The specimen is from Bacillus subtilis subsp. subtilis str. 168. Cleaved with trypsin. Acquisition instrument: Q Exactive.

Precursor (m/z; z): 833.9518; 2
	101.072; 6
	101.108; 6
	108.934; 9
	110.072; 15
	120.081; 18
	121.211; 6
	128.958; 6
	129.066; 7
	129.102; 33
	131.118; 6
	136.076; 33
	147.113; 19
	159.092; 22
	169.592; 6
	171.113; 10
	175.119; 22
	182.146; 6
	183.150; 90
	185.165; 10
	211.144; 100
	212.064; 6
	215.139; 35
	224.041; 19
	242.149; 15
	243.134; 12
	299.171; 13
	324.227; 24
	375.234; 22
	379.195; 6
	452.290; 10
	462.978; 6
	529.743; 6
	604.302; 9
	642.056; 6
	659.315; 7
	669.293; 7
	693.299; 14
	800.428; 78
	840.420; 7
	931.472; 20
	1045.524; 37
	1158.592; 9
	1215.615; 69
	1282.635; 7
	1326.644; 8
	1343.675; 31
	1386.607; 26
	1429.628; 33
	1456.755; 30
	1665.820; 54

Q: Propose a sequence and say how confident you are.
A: PILQGLNMPVNDLSR
Probability: 0.99
Could also be: none

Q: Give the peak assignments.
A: {"imm Q": 101.07, "int. GL": 171.11, "y1+": 175.12, "a2+": 183.15, "b2+": 211.14, "int. LQ": 242.15, "int. LQG": 299.17, "b3+": 324.23, "y3+": 375.23, "b4+": 452.29, "y5+": 604.30, "y7+": 800.43, "y8+": 931.47, "y9+": 1045.52, "y10+": 1158.59, "y11+": 1215.62, "y12-NH3+": 1326.64, "y12+": 1343.68, "y13+": 1456.76}